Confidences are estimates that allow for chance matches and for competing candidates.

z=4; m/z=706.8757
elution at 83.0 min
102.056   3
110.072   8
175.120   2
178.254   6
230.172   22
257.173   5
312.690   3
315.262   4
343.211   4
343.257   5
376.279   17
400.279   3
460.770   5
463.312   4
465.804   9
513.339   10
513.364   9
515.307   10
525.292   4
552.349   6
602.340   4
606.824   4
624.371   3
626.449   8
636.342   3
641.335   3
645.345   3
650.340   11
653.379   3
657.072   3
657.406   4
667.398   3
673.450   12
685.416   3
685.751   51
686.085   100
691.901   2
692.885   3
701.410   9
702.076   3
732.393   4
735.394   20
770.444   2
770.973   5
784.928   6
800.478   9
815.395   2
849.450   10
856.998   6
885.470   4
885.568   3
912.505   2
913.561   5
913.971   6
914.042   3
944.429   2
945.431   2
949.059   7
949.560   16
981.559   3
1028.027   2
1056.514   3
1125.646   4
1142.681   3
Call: [TMT6plex]-W[Dioxidation]K[TMT6plex]DEYSIGVEEIDEQHK[TMT6plex]
Probability: 0.90
Formula: C117[13C]12H197N26[15N]3O41
Calculated monoisotopic mass: 2823.4535 Da
Explained intensity: 30%
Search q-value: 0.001
Protein: Hemerythrin-like metal-binding protein (Dhaf_0183, B8FZG8)
Position in protein: 4-20
Protein's organism: Desulfitobacterium hafniense
Order taken from the database: W1-D3, I7-G8, E14-Q15
Marked peaks: 230.172 -> intact tag, 735.394 -> b8++, 376.279 -> y1, 650.340 -> b6++, 513.339 -> y2, 849.450 -> b10++, 110.072 -> immonium H, 913.971 -> b11++, 784.928 -> b9++, 460.770 -> b3++, 257.173 -> y2++, 602.340 -> int K[TMT6plex]DE, 525.292 -> b4++, 885.470 -> y5, 606.824 -> b5++, 641.335 -> b6-H2O++, 102.056 -> immonium E, 624.371 -> y3-NH3, 312.690 -> y3-NH3++, 1028.027 -> b13++, 770.444 -> y4

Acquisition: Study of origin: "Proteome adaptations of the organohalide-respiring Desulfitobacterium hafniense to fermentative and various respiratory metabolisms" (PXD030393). Sampled organism(s): Desulfitobacterium hafniense DCB-2. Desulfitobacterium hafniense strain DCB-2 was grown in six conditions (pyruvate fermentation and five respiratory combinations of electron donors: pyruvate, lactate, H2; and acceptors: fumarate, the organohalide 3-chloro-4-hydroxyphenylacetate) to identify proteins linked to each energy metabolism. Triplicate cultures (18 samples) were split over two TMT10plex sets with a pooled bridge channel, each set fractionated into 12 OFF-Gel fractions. The sample: strain: DCB-2; material: cells; extract: OFF-Gel peptide fraction; fraction: 02. Proteins were proteolysed with trypsin. Spectra were recorded on Orbitrap Fusion Lumos using HCD fragmentation.